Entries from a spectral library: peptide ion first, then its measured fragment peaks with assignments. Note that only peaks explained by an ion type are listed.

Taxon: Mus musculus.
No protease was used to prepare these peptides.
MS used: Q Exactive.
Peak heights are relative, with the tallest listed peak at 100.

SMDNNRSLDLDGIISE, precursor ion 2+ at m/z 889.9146
102.056, 18 (immonium E)
104.054, 9 (immonium M)
130.050, 8 (y(1)-18)
143.118, 16 (int. GI-28)
148.061, 29 (y(1))
171.113, 11 (int. GI)
173.129, 15 (int. SL-28)
183.113, 9 (int. SL-18)
191.085, 13 (a(2))
201.124, 52 (int. SL)
217.082, 15 (y(2)-18)
219.080, 9 (b(2))
229.118, 12 (int. LD)
235.093, 88 (y(2))
284.197, 11 (int. GII)
286.140, 24 (int. LDG)
330.166, 9 (y(3)-18)
348.177, 28 (y(3))
399.225, 8 (int. LDGI)
401.167, 8 (int. DLDG)
659.788, 37 (b(12)^2)
718.288, 9 (b(6))
918.409, 21 (b(8))
1015.428, 8 (b(9)-18)
1033.439, 69 (b(9))
1146.512, 26 (b(10))
1243.539, 15 (b(11)-18)
1261.549, 53 (b(11))
1300.558, 36 (b(12)-18)
1318.571, 85 (b(12))
1403.663, 74 (a(13))
1413.638, 19 (b(13)-18)
1431.655, 100 (b(13))
1544.732, 13 (b(14))
Probability: 0.99

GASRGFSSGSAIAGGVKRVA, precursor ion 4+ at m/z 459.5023
101.069, 18 (a(2))
120.081, 34 (immonium F)
129.066, 12 (b(2))
145.061, 6 (int. SG)
157.134, 10 (int. AI-28)
159.077, 5 (int. AS)
185.129, 4 (int. AI)
198.087, 8 (b(3)-18)
216.098, 8 (b(3))
372.194, 4 (b(4))
473.320, 8 (y(4))
548.293, 34 (a(6))
576.286, 12 (b(6))
629.412, 6 (y(6))
645.306, 6 (b(7)-18)
663.321, 9 (b(7))
686.431, 60 (y(7))
757.465, 100 (y(8))
870.555, 37 (y(9))
941.593, 22 (y(10))
1028.623, 20 (y(11))
1085.643, 29 (y(12))
1172.673, 15 (y(13))
1706.934, 20 (y(18))
Probability: 0.99

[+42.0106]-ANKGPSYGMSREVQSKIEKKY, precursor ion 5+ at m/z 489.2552
102.055, 8 (immonium E)
104.053, 9 (immonium M)
114.055, 25 (b(1))
136.076, 77 (immonium Y)
182.082, 21 (y(1))
310.177, 9 (y(2))
395.204, 5 (b(4)-18)
413.213, 13 (b(4))
680.398, 10 (y(5))
1494.808, 10 (y(12))
1665.871, 7 (y(14)-17)
1682.891, 100 (y(14))
1845.963, 35 (y(15))
1914.996, 11 (y(16)-18)
1932.979, 33 (y(16))
2030.051, 17 (y(17))
2069.047, 14 (y(18)-18)
2087.056, 49 (y(18))
2312.161, 41 (y(20)-17)
2329.191, 70 (y(20))
Probability: 0.99

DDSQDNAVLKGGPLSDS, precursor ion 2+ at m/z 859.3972
203.065, 53 (a(2))
212.102, 19 (int. GGP)
231.060, 32 (b(2))
290.099, 14 (a(3))
298.176, 15 (int. PLS)
325.185, 20 (int. GGPL)
331.123, 15 (int. DSQ)
413.203, 14 (int. PLSD)
428.135, 15 (b(4)-18)
518.245, 32 (y(5))
632.286, 21 (y(7))
729.220, 23 (b(7)-17)
746.251, 32 (b(7))
760.383, 86 (y(8))
828.290, 14 (b(8)-17)
873.462, 100 (y(9))
972.531, 76 (y(10))
1043.577, 23 (y(11))
1157.616, 15 (y(12))
1200.552, 15 (b(12))
1272.642, 20 (y(13))
Probability: 0.95